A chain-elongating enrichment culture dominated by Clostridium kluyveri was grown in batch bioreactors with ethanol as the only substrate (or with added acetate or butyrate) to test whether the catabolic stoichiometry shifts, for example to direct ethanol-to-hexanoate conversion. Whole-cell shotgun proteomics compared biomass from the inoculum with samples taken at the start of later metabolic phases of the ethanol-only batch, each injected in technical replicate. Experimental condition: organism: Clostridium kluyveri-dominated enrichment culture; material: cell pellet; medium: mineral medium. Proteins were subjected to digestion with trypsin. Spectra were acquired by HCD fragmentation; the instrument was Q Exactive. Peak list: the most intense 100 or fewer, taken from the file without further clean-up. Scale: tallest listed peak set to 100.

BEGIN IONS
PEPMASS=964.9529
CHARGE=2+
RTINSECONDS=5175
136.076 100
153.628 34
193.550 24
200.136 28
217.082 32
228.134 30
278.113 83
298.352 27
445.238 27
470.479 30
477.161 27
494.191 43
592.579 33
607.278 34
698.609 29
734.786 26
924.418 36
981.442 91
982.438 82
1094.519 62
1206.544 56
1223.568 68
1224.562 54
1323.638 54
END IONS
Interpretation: TDYNLVELGGANRYETN
P(correct): 90%
Mass error: +0.0 ppm | Bond coverage: 7 of 16 | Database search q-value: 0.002 | Order not shown by the fragments: T1-D2, Y3-N4, G10-N17
Matched peaks: immonium Y (136.08); b2 (217.08); int(NL) (228.13); int(YN) (278.11); b4-17 (477.16); b4 (494.19); b5 (607.28); y8 (924.42); y9 (981.44); y9 13C (982.44); y10 (1094.52); y11-17 (1206.54); y11 (1223.57); y11 13C (1224.56)